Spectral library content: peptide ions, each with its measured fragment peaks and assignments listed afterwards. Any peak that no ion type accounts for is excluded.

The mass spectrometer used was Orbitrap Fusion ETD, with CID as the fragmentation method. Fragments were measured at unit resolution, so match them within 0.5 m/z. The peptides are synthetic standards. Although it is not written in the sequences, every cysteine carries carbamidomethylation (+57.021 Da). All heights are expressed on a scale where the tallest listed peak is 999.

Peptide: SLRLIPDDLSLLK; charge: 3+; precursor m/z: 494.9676
    Masse 901.49 Int. 111 "y8 M+1"
    Masse 900.49 Int. 217 "y8"
    Masse 804.46 Int. 17 "y7 M+1"
    Masse 803.44 Int. 35 "y7"
    Masse 689.39 Int. 20 "y6 M+1"
    Masse 688.39 Int. 35 "y6"
    Masse 642.13 Int. 25 "y11++"
    Masse 584.38 Int. 152 "b5 M+1"
    Masse 583.39 Int. 442 "b5"
    Masse 573.44 Int. 24 "y5"
    Masse 512.47 Int. 42 "b9++"
    Masse 471.36 Int. 16 "b4 M+1"
    Masse 470.38 Int. 38 "b4"
    Masse 461.35 Int. 21 "y4 M+1"
    Masse 460.32 Int. 56 "y4"
    Masse 455.73 Int. 24 "b8++"
    Masse 451.03 Int. 999 "y8++"
    Masse 398.43 Int. 22 "b7++"
    Masse 340.90 Int. 47 "b6++"
    Masse 292.39 Int. 172 "b5++"
Probability correct: 99%

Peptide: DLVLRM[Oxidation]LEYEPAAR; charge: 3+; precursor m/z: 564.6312
    Masse 987.54 Int. 106 "b8 M+1"
    Masse 986.52 Int. 174 "b8"
    Masse 835.45 Int. 101 "y7"
    Masse 732.56 Int. 663 "y12++"
    Masse 723.51 Int. 64 "y12-H2O++"
    Masse 707.41 Int. 185 "y6 M+1"
    Masse 706.37 Int. 447 "y6"
    Masse 683.04 Int. 682 "y11++"
    Masse 640.01 Int. 999 "b10++"
    Masse 626.81 Int. 101 "y10++"
    Masse 575.22 Int. 82 "b9++"
    Masse 544.22 Int. 75 "y5 M+1"
    Masse 543.29 Int. 242 "y5"
    Masse 493.95 Int. 712 "b8++"
    Masse 488.86 Int. 266 "y12+++"
    Masse 484.87 Int. 77 "b8-H2O++"
    Masse 429.38 Int. 74 "b7++"
    Masse 415.30 Int. 274 "y4 M+1"
    Masse 414.25 Int. 889 "y4"
    Masse 353.87 Int. 157 "y6++"
    Masse 328.16 Int. 116 "b3"
    Masse 229.15 Int. 134 "b2"
    Masse 201.11 Int. 126 "a2"
Probability correct: 99%